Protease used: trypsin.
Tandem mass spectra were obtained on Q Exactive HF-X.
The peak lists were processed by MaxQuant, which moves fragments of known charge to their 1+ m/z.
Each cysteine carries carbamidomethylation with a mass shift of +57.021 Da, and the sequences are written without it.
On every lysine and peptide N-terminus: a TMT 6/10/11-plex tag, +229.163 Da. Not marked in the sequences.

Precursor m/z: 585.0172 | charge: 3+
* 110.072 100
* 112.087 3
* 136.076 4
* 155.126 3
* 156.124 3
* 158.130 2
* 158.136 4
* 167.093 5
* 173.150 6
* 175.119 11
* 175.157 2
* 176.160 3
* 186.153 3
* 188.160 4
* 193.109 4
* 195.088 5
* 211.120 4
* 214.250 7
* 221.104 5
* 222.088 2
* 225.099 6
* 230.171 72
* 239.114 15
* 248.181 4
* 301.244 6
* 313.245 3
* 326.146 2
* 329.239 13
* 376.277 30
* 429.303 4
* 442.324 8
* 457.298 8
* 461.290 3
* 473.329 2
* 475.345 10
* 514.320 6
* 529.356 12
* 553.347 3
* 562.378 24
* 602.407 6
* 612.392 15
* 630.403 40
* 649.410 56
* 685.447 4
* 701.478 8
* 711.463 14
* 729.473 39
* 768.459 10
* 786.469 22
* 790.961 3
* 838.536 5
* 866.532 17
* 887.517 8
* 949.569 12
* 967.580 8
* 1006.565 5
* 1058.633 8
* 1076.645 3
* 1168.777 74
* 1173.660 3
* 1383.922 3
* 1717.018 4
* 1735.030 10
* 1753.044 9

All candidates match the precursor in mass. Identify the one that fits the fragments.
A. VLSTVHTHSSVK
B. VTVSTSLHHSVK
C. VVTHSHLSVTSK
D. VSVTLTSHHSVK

VLSTVHTHSSVK (A). Ion matches (b and y): 13 for A, 6 for B, 3 for C and 5 for D.

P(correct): 99%
Annotation: H immonium (110.072); cleaved tag (230.171); y4 (649.410); b4 (630.403); b5 (729.473); y1 (376.277); y3 (562.378); y5 (786.469); b6 (866.532); b4-H2O (612.392); internal HT (239.114); b5-H2O (711.463); b1 (329.239); b7-H2O (949.569); b3 (529.356); y2 (475.345); y5-H2O (768.459); p (1753.044); b7 (967.580); b2 (442.324); a5 (701.478); y6 (887.517); a1 (301.244); internal HS (225.099); a4 (602.407); internal HT-H2O (221.104); y7-H2O (1006.565); a6 (838.536); internal HT-CO (211.120); b9-H2O (1173.660); internal THS (326.146)